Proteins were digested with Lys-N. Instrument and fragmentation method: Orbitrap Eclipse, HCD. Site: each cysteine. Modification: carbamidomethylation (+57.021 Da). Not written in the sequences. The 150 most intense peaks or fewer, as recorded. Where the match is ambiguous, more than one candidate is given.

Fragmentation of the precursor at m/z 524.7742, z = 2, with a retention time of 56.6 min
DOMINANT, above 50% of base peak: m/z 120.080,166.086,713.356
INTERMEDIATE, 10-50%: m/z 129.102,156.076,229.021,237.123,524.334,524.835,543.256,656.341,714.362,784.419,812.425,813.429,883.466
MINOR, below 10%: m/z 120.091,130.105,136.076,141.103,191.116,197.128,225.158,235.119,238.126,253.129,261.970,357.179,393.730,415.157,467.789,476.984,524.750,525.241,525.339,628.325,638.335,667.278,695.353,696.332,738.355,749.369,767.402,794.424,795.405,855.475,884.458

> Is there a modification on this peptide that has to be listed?
None to report.

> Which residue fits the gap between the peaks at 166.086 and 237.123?
The match is alanine (A): gap 71.037, residue mass 71.037.

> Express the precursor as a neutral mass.
It is 1047.534 Da, since (m/z − 1.00728) × 2 gives that value.

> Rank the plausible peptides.
KNGQDLGVAF
Confidence in the match: confident
Close rivals: none

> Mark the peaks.
120.080 (imm(F)); 166.086 (y1+); 237.123 (y2+); 238.126 (y2+ isotope); 357.179 (b7++); 415.157 (int NGQD); 543.256 (b5+); 638.335 (b6-H2O+); 656.341 (b6+); 695.353 (b7-H2O+); 696.332 (b7-NH3+); 713.356 (b7+); 714.362 (b7+ isotope); 749.369 (y7+); 794.424 (b8-H2O+); 795.405 (b8-NH3+); 812.425 (b8+); 813.429 (b8+ isotope); 883.466 (b9+)

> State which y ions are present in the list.
y1, y2 and y7.